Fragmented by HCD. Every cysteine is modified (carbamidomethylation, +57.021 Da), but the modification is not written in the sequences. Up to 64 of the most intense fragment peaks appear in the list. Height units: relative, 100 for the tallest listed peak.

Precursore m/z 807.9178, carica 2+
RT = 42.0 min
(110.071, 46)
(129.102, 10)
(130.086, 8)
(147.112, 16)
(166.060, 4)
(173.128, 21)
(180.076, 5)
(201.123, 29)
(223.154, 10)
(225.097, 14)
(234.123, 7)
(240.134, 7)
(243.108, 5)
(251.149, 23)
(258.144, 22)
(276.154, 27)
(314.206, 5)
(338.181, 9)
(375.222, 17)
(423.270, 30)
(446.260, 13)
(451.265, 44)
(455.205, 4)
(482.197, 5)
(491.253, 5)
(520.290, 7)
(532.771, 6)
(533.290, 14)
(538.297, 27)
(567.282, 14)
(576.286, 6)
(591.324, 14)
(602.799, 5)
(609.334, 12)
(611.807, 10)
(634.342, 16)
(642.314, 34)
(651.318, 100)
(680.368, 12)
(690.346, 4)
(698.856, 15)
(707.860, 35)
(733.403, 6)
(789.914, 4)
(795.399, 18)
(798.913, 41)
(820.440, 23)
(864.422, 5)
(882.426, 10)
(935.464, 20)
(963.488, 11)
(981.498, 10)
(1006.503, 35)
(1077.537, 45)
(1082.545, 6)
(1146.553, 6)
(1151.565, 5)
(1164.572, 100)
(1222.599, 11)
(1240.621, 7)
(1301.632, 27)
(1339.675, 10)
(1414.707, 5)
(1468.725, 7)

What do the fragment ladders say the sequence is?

The precursor m/z of 807.9178 at charge 2+ translates to a neutral mass of 1613.821 Da.

The y series goes from the C-terminus, and its starting value is water plus a proton (19.018):
y1 147.112: +128.094 = K
y2 276.154: +129.042 = a gap consistent with E
y3 375.222: +99.068 = V
y4 446.260: +71.038 = A
y5 533.290: +87.030 = S
y6 634.342: +101.052 = T
y7 733.403: +99.061 = V
y8 820.440: +87.037 = S
y9 935.464: +115.024 = D
y10 1006.503: +71.039 = A
y11 1077.537: +71.034 = A
y12 1164.572: +87.035 = S
y13 1301.632: +137.060 = H
y14 1414.707: +113.075 = L/I
Subtracting the last y ion from MH+: 200.12 = perhaps L/I + S, or T + V (order unknown)

b ladder as read from the N-terminus, with a proton (1.007) as the base:
b2 201.123: +200.116 = perhaps L/I + S, or T + V (order unknown)
b3 314.206: +113.083 = L/I
b4 451.265: +137.059 = H
b5 538.297: +87.032 = S
b6 609.334: +71.037 = A
b7 680.368: +71.034 = A
b8 795.399: +115.031 = D
b9 882.426: +87.027 = S
b10 981.498: +99.072 = V
b11 1082.545: +101.047 = T
b13 1240.621: +158.076 = perhaps A + S, or G + T (order unknown)
b14 1339.675: +99.054 = V
b15 1468.725: +129.050 = a gap consistent with E
The gap from the last b ion to the whole peptide (MH+, less water) is 128.09, which corresponds to K

That gives <200.116>LHSAADSVTSAV<129.050>K; these steps do not settle the rest. L is written for L/I.

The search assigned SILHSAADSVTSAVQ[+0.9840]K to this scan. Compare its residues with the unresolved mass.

- SI: calculated 200.116, observed 200.116
- Q[+0.9840]: calculated 129.043, observed 129.050
Calculated mass 1613.826 Da; observed 1613.821 Da.

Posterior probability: 0.99
Annotation:
| m/z | ion |
|---|---|
| 651.318 | y13++ |
| 1164.572 | y12 |
| 110.071 | Imm-H |
| 1077.537 | y11 |
| 451.265 | b4 |
| 798.913 | precursor-H2O++ |
| 1006.503 | y10 |
| 707.860 | y14++ |
| 642.314 | y13-H2O++ |
| 423.270 | a4 |
| 201.123 | b2 |
| 1301.632 | y13 |
| 276.154 | y2 |
| 538.297 | b5 |
| 820.440 | y8 |
| 251.149 | internal LH |
| 258.144 | y2-H2O |
| 173.128 | a2 |
| 935.464 | y9 |
| 795.399 | b8 |
| 375.222 | y3 |
| 147.112 | y1 |
| 634.342 | y6 |
| 698.856 | y14-H2O++ |
| 225.097 | internal HS |
| 591.324 | b6-H2O |
| 533.290 | y5 |
| 446.260 | y4 |
| 680.368 | b7 |
| 609.334 | b6 |
| 963.488 | b10-H2O |
| 1222.599 | b13-H2O |
| 129.102 | y1-H2O |
| 223.154 | internal LH-CO |
| 611.807 | b13-H2O++ |
| 882.426 | b9 |
| 1339.675 | b14 |
| 981.498 | b10 |
| 338.181 | internal LHS |
| 130.086 | y1-NH3 |
| 1468.725 | b15 |
| 520.290 | b5-H2O |
| 1240.621 | b13 |
| 1146.553 | y12-H2O |
| 532.771 | b11-H2O++ |
| 576.286 | b12-H2O++ |
| 733.403 | y7 |
| 1082.545 | b11 |
| 864.422 | b9-H2O |
| 1151.565 | b12-H2O |
| 314.206 | b3 |
| 1414.707 | y14 |
| 491.253 | b10++ |